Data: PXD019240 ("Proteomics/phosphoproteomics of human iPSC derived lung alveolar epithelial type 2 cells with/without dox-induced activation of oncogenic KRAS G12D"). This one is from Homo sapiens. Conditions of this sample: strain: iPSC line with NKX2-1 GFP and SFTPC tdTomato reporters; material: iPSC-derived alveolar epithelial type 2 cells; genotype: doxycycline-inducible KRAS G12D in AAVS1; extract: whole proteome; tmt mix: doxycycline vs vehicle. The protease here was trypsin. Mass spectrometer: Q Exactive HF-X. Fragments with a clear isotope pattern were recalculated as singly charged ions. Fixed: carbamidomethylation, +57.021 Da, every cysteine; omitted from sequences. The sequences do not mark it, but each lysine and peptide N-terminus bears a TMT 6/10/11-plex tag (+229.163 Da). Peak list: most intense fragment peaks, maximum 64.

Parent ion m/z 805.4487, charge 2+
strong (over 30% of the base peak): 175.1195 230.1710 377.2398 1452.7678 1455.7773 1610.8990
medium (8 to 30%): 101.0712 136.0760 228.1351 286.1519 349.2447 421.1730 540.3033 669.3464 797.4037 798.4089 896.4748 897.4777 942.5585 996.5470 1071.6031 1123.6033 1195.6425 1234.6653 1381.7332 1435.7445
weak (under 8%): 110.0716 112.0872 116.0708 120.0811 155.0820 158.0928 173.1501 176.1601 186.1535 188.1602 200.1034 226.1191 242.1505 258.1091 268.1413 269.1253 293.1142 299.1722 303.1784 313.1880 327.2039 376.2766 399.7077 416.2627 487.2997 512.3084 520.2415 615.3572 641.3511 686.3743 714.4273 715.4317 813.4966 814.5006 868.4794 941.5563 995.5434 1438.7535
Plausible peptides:
1) FYEQVVQAIQR	0.99
PTMs: only the fixed ones; Formula: C71[13C]4H117N18[15N]O20; Precursor error: +0.1 ppm; Protein match: Protein pelota homolog (PELO, Q9BRX2); Location: 185-195; Protein's organism: Homo sapiens
Annotation:
  230.1710 cleaved tag
  175.1195 y1
  377.2398 b1
  669.3464 b3
  897.4777 b5 M+1
  896.4748 b5
  349.2447 a1
  797.4037 b4
  540.3033 b2
  286.1519 y2-NH3
  101.0712 Imm-Q
  1123.6033 b7
  136.0760 Imm-Y
  421.1730 internal YEQ
  303.1784 y2
  995.5434 b6
  868.4794 a5
  120.0811 Imm-F
  512.3084 a2
  941.5563 y8
  487.2997 y4
  299.1722 internal VQA
  158.0928 y1-NH3
  641.3511 a3
  615.3572 y5
  327.2039 internal QVV
  112.0872 Imm-R-NH3
  714.4273 y6
  416.2627 y3
  313.1880 internal QAI
  520.2415 internal YEQV
  813.4966 y7